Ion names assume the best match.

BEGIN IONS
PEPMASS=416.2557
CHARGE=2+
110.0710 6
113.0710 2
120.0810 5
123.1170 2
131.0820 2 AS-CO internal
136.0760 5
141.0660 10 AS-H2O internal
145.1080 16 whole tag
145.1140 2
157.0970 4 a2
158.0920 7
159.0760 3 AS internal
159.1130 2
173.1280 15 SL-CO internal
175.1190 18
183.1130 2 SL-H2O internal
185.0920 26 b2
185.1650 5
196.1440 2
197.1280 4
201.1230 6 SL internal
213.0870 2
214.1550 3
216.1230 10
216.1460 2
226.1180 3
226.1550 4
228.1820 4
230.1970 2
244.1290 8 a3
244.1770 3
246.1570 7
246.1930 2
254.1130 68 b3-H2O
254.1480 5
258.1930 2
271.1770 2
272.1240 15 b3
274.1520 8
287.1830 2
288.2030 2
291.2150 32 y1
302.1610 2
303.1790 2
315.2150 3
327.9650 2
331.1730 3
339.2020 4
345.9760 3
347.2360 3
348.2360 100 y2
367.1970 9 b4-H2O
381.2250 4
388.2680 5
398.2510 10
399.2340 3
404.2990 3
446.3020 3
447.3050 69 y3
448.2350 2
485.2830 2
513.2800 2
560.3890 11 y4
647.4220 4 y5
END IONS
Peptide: (ac)-AASLVGK(itraq4), confident
Calculated monoisotopic mass: 830.4984 Da | Precursor error: -1.8 ppm | Intensity explained: 69% | Backbone bonds with an ion: 5 of 6 | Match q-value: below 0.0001 | Species: Mus musculus

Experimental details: Species of origin: Mus musculus. The sample: material: sperm; itraq mix: Cmtm4 knockout and wild type. The protease used was trypsin. The instrument was Q Exactive.